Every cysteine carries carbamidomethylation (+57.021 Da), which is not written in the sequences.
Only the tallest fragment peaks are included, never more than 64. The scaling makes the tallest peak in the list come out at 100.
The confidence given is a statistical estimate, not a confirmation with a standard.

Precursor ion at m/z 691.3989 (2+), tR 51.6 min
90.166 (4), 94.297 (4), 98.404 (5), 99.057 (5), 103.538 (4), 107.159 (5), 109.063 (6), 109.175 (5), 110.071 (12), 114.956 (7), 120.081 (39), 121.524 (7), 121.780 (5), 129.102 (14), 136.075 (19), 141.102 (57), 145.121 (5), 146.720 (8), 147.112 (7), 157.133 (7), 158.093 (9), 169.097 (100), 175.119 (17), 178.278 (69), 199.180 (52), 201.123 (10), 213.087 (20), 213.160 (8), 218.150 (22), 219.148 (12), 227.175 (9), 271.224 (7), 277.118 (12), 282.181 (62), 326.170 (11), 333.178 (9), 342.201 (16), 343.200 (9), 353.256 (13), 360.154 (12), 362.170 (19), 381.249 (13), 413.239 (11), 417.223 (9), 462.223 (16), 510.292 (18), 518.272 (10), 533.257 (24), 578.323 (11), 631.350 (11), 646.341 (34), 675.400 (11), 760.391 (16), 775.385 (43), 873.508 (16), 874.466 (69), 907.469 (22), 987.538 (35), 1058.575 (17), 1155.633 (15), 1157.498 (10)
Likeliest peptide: LLPAIVELAEDAK
Est. probability: 0.99
PTMs: none
Molecular formula: C63H108N14O20
Calculated mass: 1380.7864 Da
Precursor mass error: -2.3 ppm
Matched intensity: 45%
Backbone bonds with an ion: 11 of 12
Neutral mass: 1380.783 Da
Peptide ends: one end was not made by the enzyme
Ions assigned:
129.102: y1-H2O
147.112: y1
199.180: a2
201.123: y2-NH3
218.150: y2
227.175: b2
282.181: internal-LPA
333.178: y3
342.201: internal-IVE
381.249: internal-PAIV
413.239: internal-AIVE
462.223: y4
510.292: internal-PAIVE
533.257: y5
578.323: y11++
646.341: y6
775.385: y7
874.466: y8
987.538: y9
1058.575: y10
1155.633: y11

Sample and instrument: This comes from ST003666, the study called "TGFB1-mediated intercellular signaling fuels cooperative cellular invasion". The sample originates from Homo sapiens. Sample details: material: conditioned medium; strain: leader subpopulation. The enzyme used for digestion was trypsin. Spectra were acquired by HCD fragmentation; the instrument was Thermo Orbitrap Fusion Lumos Tribrid.